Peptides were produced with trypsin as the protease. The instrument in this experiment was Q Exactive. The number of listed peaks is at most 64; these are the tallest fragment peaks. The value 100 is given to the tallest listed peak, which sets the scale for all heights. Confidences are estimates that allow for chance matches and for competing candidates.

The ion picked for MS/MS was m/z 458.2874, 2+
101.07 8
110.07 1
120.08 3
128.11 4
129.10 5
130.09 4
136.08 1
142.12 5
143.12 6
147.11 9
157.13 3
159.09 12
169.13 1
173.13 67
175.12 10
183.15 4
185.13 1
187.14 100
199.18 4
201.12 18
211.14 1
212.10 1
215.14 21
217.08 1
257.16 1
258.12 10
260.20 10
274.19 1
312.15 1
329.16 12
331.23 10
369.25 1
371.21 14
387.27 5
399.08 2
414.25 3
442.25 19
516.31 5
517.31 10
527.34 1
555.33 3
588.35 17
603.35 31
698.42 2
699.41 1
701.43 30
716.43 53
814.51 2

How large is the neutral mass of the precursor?
M = (m/z − 1.00728) × 2 = 914.560 Da.

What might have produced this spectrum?
TLLAWAIK - 0.99

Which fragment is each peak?
ion	m/z
y(1)-H2O	129.10
y(1)-NH3	130.09
y(1)	147.11
int. LA-CO	157.13
imm. W	159.09
int. LA	185.13
a(2)	187.14
b(2)	215.14
int. AW	258.12
y(2)	260.20
int. AWA	329.16
y(3)	331.23
int. LAW	371.21
int. LAWA	442.25
y(4)	517.31
y(5)	588.35
y(6)	701.43
y(7)	814.51
Another precursor seems to contribute: SILSELVR, 2+, precursor 458.78. Ions: y(1) 175.12, b(2) 201.12, y(2) 274.19, y(3) 387.27, y(4) 516.31, y(5) 603.35, y(6) 716.43